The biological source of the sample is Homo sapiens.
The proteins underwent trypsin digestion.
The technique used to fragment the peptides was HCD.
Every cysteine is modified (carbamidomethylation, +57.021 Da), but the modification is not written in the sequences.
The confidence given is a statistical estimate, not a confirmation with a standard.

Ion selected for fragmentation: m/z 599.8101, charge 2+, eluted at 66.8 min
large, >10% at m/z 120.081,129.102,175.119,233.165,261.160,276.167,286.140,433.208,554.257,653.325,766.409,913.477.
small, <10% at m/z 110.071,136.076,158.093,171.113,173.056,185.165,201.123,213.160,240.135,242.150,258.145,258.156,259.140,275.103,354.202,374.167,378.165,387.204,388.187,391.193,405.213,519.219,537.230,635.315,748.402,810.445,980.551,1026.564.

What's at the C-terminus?
Arginine (R)

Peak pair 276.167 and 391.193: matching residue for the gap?
For a gap of 115.026, the match is aspartate (D), with residue mass 115.027.

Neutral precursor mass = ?
Neutral mass = 2 × (m/z − 1.00728) = 1197.606 Da.

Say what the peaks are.
175.119 y1 +R
276.167 y2 +T
391.193 y3 +D
554.257 y4 +Y
653.325 y5 +V
766.409 y6 +I
913.477 y7 +F
1026.564 y8 +I
173.056 b2 +GD
286.140 b3 +I
433.208 b4 +F
158.093 y1-17
258.156 y2-18
259.140 y2-17
374.167 y3-17
537.230 y4-17
635.315 y5-18
748.402 y6-18
258.145 a3
405.213 a4
185.165 internal IV-28
213.160 internal IV
233.165 internal IF-28
261.160 internal IF
378.165 internal VYD
120.081 imm. F
136.076 imm. Y

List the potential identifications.
GDIFIVYDTR (0.99)

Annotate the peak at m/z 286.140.
What appears at m/z 286.140 is b3, namely the first 3 residues (GDI), charge 1+.